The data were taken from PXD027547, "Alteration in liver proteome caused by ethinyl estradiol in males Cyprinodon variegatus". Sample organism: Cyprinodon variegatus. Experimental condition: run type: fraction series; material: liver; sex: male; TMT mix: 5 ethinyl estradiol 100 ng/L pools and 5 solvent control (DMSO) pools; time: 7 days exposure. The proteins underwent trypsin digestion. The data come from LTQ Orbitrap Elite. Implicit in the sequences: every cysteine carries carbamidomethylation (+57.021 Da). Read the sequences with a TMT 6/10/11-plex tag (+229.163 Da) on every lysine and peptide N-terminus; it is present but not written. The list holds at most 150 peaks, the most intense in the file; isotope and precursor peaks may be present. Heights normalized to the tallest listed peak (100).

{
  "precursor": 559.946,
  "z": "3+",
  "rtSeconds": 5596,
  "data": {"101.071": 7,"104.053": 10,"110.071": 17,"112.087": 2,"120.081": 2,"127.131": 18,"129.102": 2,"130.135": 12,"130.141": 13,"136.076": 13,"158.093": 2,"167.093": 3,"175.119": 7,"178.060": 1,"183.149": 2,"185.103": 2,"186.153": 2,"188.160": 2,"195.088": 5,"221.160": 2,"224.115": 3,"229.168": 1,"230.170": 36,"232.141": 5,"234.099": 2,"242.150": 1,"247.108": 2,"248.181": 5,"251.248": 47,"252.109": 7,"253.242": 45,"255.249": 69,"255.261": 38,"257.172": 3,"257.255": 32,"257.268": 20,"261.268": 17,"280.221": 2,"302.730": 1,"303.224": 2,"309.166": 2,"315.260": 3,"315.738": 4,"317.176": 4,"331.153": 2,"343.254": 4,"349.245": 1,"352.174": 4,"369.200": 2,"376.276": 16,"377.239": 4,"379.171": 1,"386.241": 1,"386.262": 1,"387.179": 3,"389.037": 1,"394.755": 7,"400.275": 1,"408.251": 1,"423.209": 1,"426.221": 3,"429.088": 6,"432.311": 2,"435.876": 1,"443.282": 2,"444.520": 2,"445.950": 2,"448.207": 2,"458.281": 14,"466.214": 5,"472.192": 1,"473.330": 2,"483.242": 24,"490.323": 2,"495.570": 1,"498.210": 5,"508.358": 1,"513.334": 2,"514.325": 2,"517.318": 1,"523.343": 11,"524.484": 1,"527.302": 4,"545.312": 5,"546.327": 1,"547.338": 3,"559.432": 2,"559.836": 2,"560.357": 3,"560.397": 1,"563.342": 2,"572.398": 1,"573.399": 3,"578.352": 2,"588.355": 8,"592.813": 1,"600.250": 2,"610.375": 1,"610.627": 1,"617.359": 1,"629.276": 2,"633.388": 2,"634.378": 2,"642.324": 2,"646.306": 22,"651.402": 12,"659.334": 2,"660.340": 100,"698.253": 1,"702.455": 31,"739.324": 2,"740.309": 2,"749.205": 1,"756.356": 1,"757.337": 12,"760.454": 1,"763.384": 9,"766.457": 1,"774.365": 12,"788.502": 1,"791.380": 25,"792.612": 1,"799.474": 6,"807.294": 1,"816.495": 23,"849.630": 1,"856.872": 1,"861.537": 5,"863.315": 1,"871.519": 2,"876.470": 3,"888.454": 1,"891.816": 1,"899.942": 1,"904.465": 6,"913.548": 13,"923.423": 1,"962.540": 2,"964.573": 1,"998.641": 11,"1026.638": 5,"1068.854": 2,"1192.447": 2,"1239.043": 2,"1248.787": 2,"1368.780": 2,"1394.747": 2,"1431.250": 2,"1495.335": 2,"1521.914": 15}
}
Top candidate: LDSDMLQYGGHGR
How sure: 99%
Lower-ranked matches: none
Modifications: only the fixed ones | Elemental formula: C68[13C]4H113N20[15N]O23S | Monoisotopic mass: 1676.8143 Da | Explained intensity: 40% | Observed mass: 1676.816 Da
Assignments: 101.071 = immonium Q; 104.053 = immonium M; 110.071 = immonium H; 112.087 = immonium R-NH3; 127.131 = reporter ion; 130.135 = reporter ion; 130.141 = reporter ion; 136.076 = immonium Y; 158.093 = y1-NH3; 175.119 = y1; 185.103 = y3++; 230.170 = cleaved tag; 232.141 = y2; 252.109 = int. GGH; 315.260 = a1; 343.254 = b1; 352.174 = y3-NH3; 369.200 = y3; 379.171 = y7-NH3++; 426.221 = y4; 458.281 = b2; 466.214 = y5-NH3; 483.242 = y5; 517.318 = a3; 527.302 = b3-H2O; 545.312 = b3; 629.276 = y6-NH3; 642.324 = b4-H2O; 646.306 = y6; 660.340 = b4; 757.337 = y7-NH3; 763.384 = a5; 774.365 = y7; 791.380 = b5; 876.470 = a6; 904.465 = b6
Probably co-isolated: KDNPLQFK [z=3] - 376.276 = y1; 523.343 = y2; 651.402 = y3; 702.455 = b2; 816.495 = b3; 861.537 = y5; 913.548 = b4; 1026.638 = b5